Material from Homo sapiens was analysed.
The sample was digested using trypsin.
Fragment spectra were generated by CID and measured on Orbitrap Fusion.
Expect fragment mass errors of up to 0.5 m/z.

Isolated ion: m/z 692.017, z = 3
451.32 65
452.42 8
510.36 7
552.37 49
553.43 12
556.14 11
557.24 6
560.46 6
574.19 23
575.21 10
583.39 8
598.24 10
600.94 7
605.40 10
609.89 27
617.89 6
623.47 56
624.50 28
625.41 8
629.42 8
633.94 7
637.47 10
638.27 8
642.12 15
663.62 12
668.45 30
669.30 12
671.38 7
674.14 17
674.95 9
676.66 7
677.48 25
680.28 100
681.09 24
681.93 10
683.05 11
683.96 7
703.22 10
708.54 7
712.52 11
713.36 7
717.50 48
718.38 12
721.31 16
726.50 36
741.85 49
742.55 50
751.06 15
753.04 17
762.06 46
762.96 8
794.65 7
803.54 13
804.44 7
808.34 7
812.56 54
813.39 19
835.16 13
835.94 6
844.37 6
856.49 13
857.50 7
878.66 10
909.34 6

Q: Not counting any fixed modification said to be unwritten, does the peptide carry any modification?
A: Yes, it has a TMTpro tag on K16.

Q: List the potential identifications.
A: GENSWFSTQVDTVATK[TMTpro]
Reliability: very high, 99%

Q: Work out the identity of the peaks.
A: 451.32: y1 | 452.42: y1 isotope | 552.37: y2 | 553.43: y2 isotope | 574.19: b5 | 575.21: b5 isotope | 583.39: y8++ | 605.40: y3-H2O | 623.47: y3 | 624.50: y3 isotope | 633.94: y9++ | 677.48: y10++ | 717.50: b13-H2O++ | 721.31: b6 | 726.50: b13++ | 751.06: y11++ | 753.04: b14-H2O++ | 762.06: b14++ | 803.54: b15-H2O++ | 808.34: b7 | 812.56: b15++ | 909.34: b8

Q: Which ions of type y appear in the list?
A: y1, y2, y3, y8, y9, y10 and y11.